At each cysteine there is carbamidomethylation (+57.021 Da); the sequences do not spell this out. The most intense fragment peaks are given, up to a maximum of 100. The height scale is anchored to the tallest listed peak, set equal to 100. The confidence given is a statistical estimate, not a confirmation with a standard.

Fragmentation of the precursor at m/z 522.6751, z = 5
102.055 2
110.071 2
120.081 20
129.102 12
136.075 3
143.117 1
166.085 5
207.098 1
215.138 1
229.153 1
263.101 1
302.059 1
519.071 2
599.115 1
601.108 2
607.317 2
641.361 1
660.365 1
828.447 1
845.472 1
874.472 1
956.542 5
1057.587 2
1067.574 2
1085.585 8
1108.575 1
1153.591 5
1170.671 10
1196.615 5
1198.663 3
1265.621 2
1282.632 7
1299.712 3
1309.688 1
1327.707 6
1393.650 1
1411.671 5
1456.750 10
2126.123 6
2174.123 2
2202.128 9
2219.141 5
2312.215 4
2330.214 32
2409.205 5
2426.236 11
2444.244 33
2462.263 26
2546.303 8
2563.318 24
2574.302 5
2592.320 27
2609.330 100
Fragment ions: 102.055 (immonium E) | 120.081 (immonium F) | 166.085 (y1) | 263.101 (y2-NH3) | 519.071 (precursor-H2O^5) | 828.447 (b7) | 956.542 (b8) | 1057.587 (a9) | 1067.574 (b9-H2O) | 1085.585 (b9) | 1153.591 (y9) | 1170.671 (a10) | 1198.663 (b10) | 1282.632 (y10) | 1299.712 (a11) | 1309.688 (b11-H2O) | 1327.707 (b11) | 1411.671 (y11) | 1456.750 (b12) | 2174.123 (a18) | 2202.128 (b18) | 2312.215 (b19-H2O) | 2330.214 (b19) | 2426.236 (b20-H2O) | 2444.244 (b20) | 2609.330 (precursor)
Potential peptides:
* (ac)-AASRRLMKELEEIRKCGMKNF - 90%
PTMs: acetylation on the N-terminus | Molecular formula: C110H189N35O32S3 | Calculated monoisotopic mass: 2608.3400 Da | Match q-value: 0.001 | Protein: Ubiquitin-conjugating enzyme E2 L3 (Ube2l3, P68037) | Residues: 2-22

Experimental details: Taxon: Mus musculus. No protease step here; the peptides were measured undigested. The mass spectrometer was Q Exactive.